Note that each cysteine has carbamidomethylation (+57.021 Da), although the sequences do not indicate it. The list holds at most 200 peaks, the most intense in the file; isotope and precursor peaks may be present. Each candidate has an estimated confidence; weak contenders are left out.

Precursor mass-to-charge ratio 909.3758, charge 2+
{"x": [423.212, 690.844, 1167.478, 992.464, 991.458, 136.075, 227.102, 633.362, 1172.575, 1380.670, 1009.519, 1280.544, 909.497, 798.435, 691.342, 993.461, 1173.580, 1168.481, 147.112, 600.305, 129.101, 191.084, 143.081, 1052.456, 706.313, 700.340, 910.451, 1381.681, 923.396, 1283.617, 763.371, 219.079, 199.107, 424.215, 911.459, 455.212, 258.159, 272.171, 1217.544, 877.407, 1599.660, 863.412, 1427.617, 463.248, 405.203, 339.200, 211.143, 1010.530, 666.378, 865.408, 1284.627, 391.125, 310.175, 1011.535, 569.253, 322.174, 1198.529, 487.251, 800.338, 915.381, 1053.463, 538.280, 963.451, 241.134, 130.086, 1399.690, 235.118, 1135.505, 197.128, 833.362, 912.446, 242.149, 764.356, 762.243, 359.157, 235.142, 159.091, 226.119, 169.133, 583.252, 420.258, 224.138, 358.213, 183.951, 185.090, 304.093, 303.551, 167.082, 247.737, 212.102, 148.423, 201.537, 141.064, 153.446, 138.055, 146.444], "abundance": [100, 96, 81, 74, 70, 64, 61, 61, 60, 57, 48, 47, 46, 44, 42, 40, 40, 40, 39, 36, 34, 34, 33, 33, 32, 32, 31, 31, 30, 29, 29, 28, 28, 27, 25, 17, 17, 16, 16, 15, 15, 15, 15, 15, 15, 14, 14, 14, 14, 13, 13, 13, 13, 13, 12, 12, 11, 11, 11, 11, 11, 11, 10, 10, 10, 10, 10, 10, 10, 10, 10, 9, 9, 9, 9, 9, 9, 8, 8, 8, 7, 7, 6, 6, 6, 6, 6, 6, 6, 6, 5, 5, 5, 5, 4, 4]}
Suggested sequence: SMGDFLDECYHGTSAK - 99%
Modifications: only the fixed ones
Formula: C76H112N20O28S2
Theoretical neutral mass: 1816.7396 Da
Source protein: Uncharacterized protein (MEDL_56163, A0A8S3UCR0)
Residues: 747-762
Species: Mytilus edulis
Neutral mass: 1816.737 Da
Order not fixed by the main ion series: S1-M2, G3-D4, G12-A15
Identified fragments: 129.101 -> y1-H2O+; 130.086 -> y1-NH3+; 136.075 -> Imm-Y; 147.112 -> y1+; 191.084 -> a2+; 219.079 -> b2+; 304.093 -> int. MGD; 391.125 -> b4+; 463.248 -> y5+; 600.305 -> y6+; 763.371 -> y7+; 800.338 -> y14++; 923.396 -> y8+; 1052.456 -> y9+; 1053.463 -> y9+ isotope; 1167.478 -> y10+; 1168.481 -> y10+ isotope; 1280.544 -> y11+; 1427.617 -> y12+; 1599.660 -> y14+
Probably mixed in: QLPVPPMDAAPASPAEVK (2+, m/z 909.48): 242.149 -> b2+; 339.200 -> b3+; 798.435 -> y8+; 1283.617 -> y13+; 1380.670 -> y14+

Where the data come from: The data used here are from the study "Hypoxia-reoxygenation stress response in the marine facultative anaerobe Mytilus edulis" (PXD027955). The sample is from Mytilus edulis. Protease: trypsin. MS/MS acquired on Q Exactive.